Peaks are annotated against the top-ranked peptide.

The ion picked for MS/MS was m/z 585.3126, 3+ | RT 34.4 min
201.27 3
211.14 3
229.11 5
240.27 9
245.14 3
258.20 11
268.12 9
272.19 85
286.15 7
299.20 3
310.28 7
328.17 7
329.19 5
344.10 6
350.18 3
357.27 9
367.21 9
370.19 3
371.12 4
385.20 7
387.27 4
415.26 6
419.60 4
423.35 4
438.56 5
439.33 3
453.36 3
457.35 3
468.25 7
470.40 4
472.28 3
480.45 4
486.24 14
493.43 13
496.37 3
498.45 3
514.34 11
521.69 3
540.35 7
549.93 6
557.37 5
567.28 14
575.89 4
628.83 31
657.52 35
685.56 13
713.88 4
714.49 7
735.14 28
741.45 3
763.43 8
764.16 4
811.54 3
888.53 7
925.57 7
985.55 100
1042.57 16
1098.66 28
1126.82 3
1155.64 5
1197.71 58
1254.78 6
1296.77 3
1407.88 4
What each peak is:
| m/z | ion |
|---|---|
| 272.19 | y2 +PR |
| 387.27 | y3 +D |
| 741.45 | y7 |
| 371.12 | y7++ |
| 628.83 | y11++ |
| 685.56 | y12++ +L |
| 735.14 | y13++ +V |
| 286.15 | b2 +E[Carbamidomethyl]V |
| 385.20 | b3 +V |
| 1126.82 | b9 |
| 370.19 | y3-NH3 |
| 514.34 | y5-NH3 |
| 268.12 | b2-H2O |
| 367.21 | b3-H2O |
| 258.20 | a2 |
| 357.27 | a3 |
| 567.28 | a5 |
| 1098.66 | a9 |
Peptide: E[Carbamidomethyl]VVLPFDRLPGSDPR, probability 50% / EVVLPFD[Carbamidomethyl]RLPGSDPR, probability 10% / [Carbamidomethyl]-EVVLPFDRLPGSDPR, probability 10%
The doubt is over which residue is modified.

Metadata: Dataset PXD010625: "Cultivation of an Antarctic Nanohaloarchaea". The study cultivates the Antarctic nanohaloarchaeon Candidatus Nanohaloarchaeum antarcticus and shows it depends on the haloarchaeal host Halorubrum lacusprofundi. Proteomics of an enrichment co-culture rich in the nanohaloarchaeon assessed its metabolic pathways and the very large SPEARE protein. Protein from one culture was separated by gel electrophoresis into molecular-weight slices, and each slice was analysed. The sample: run type: fraction series; organism: Candidatus Nanohaloarchaeum antarcticus with Halorubrum lacusprofundi (enrichment co-culture); material: cells (whole cell protein extract); extract: SDS-PAGE gel slice, in-gel trypsin digest; fraction: gel slice 175-315 kDa. The digest was prepared with trypsin. Data acquired on Orbitrap Fusion Lumos. Fragment masses are of low resolution, good to about 0.5 m/z.